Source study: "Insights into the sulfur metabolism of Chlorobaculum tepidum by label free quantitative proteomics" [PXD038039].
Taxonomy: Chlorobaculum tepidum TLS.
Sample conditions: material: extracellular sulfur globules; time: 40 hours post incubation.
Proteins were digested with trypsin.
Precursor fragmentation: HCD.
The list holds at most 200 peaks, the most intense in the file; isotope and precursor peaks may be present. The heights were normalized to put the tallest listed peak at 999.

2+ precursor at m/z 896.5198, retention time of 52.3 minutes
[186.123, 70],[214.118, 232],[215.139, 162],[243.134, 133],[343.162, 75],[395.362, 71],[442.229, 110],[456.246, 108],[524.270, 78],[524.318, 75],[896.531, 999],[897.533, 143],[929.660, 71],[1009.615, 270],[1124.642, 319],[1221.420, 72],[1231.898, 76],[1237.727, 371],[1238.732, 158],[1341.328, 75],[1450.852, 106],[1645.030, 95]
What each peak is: y10 at 1009.615, y11 +D at 1124.642, y12 +L at 1237.727, y14 +NV at 1450.852, b2 +EI at 243.134, b4 +VN at 456.246, a2 at 215.139, int(VN-CO) at 186.123, int(VN) at 214.118, int(NVLD) at 442.229, y12 isotope at 1238.732
Suggested sequence: EIVNVLDIPIQVGGGIR - highly likely
Modifications: none
Formula: C80H138N22O24
Monoisotopic mass: 1791.0254 Da
Intensity explained: 53%
Backbone bonds with an ion: 6 of 16
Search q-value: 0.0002
Source protein: 1-(5-phosphoribosyl)-5-[(5-phosphoribosylamino)methylideneamino] imidazole-4-carboxamide isomerase (hisA, Q8KF55)
Protein positions: 68-84
Organism: Chlorobaculum tepidum
Order taken from the database: E1-I2, I8-R17